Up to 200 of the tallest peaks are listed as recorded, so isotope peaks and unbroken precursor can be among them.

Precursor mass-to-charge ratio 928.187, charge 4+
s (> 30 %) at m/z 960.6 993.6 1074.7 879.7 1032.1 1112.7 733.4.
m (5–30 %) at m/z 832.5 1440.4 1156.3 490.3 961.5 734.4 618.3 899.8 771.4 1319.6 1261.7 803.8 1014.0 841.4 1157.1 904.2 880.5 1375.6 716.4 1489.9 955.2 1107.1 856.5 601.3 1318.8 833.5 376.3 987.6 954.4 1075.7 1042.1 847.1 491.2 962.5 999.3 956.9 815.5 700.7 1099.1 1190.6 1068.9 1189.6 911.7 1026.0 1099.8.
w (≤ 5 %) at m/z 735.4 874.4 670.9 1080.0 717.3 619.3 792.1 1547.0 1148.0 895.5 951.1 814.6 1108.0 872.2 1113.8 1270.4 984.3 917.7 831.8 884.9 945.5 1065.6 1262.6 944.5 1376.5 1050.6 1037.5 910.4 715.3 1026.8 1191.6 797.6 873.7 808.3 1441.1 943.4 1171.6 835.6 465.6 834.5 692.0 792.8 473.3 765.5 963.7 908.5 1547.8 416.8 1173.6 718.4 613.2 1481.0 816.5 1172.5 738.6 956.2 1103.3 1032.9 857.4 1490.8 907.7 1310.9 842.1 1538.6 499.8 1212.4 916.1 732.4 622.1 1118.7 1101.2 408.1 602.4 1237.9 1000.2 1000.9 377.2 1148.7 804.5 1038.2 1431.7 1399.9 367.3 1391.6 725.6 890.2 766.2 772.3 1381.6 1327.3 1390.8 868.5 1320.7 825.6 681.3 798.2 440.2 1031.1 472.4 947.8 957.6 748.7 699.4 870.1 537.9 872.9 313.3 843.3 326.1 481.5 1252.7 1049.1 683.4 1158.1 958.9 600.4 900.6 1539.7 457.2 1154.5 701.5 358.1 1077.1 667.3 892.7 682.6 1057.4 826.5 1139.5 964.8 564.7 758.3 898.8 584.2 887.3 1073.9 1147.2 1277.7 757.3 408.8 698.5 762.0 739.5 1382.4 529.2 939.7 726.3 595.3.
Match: (+229.16)-REREES(+79.97)EDELEEANGNNPIDIEVDQNK(+229.16)
Reliability: probable
Mods: a TMT 6/10/11-plex tag on the N-terminus, phosphorylation on S6 and a TMT 6/10/11-plex tag on K27
Chemical formula: C143[13C]8H244N41[15N]2O63P
Explained intensity: 47%
Bonds covered: 12 of 26
Taxon: Homo sapiens
Ions assigned: y1 (376.3), y1+i (377.2), y2-NH3 (473.3), y2 (490.3), y2+i (491.2), y3-NH3 (601.3), y3-NH3+i (602.4), y3 (618.3), y3+i (619.3), y4-H2O (715.3), y4-NH3 (716.4), y4-NH3+i (717.3), y4 (733.4), y4+i (734.4), y5-NH3 (815.5), y5-NH3+i (816.5), y5 (832.5), y5+i (833.5), b19^3 (841.4), b11^2 (856.5), b20^3 (879.7), y14^2 (899.8), y6-H2O (943.4), y6-NH3 (944.5), b23-H3PO4^3 or b22^3 (960.6), y6 (961.5), y6+i (962.5), y7 (1074.7), y7+i (1075.7), b16^2 (1099.1), b17-H3PO4^2 (1107.1), b17^2 (1156.3), y8-H2O (1171.6), y8-H2O+i (1172.5), y8 (1189.6), b20^2 (1318.8), b23-H3PO4^2 (1440.4)

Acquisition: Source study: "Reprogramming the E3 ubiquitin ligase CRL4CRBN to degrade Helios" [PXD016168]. The origin of the sample is Homo sapiens. Digest: trypsin. Fragmentation by CID; spectra measured on Orbitrap Fusion Lumos. MS2 resolution: low (0.5 m/z tolerance).